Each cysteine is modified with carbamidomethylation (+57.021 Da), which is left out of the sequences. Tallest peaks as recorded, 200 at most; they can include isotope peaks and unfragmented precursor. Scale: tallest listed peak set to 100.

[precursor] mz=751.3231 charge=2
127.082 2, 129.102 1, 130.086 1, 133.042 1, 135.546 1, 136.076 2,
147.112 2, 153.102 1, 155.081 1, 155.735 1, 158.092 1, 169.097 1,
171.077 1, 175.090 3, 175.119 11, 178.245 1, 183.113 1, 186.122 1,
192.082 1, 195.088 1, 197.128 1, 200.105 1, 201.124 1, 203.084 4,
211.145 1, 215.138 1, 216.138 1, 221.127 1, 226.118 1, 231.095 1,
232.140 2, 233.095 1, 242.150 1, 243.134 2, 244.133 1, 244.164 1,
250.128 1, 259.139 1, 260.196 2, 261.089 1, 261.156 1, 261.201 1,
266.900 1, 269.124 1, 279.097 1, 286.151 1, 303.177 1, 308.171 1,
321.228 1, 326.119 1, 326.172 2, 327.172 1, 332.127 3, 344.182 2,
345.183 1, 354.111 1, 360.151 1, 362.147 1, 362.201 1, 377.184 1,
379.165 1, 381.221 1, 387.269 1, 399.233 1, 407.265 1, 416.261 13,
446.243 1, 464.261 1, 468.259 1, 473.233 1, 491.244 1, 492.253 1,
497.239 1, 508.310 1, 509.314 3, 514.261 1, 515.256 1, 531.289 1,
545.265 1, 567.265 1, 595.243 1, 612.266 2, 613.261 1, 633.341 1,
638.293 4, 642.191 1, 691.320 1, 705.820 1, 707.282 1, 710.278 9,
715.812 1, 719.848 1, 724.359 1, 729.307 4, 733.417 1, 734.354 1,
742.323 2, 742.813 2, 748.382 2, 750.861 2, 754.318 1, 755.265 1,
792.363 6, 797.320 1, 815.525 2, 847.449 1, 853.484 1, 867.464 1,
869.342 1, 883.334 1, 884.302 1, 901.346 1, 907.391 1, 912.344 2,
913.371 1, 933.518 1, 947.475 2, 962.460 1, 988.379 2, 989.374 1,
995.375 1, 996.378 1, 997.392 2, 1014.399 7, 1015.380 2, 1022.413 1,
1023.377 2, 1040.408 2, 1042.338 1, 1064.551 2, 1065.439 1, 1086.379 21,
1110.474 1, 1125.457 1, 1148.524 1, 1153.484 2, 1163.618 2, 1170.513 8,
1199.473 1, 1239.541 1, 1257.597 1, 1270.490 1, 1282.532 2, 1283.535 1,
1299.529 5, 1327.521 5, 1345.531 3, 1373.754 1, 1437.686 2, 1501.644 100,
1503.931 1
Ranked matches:
1. AMEIQDTCDLQR, carrying a sodium ion in place of a proton (+21.982 Da) at an undetermined site 90%
Observed mass: 1500.632 Da
Assigned peaks: 133.042 = immonium C(cam); 158.092 = y1-NH3; 175.090 = a2; 175.119 = y1; 203.084 = b2; 286.151 = y2-NH3; 303.177 = y2; 354.111 = b3; 399.233 = y3-NH3; 416.261 = y3; 514.261 = y4-NH3; 531.289 = y4; 595.243 = b5; 691.320 = y5; 707.282 = y11-NH3++; 710.278 = b6; 742.323 = parent-H2O++; 742.813 = parent-NH3++; 792.363 = y6; 907.391 = y7; 1086.379 = b9; 1148.524 = y9; 1199.473 = b10; 1282.532 = y10-NH3; 1283.535 = y10-NH3 iso1; 1299.529 = a11; 1327.521 = b11

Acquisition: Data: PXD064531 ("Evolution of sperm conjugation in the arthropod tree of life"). Proteins were proteolysed with trypsin. For these measurements the instrument was Orbitrap Fusion Lumos.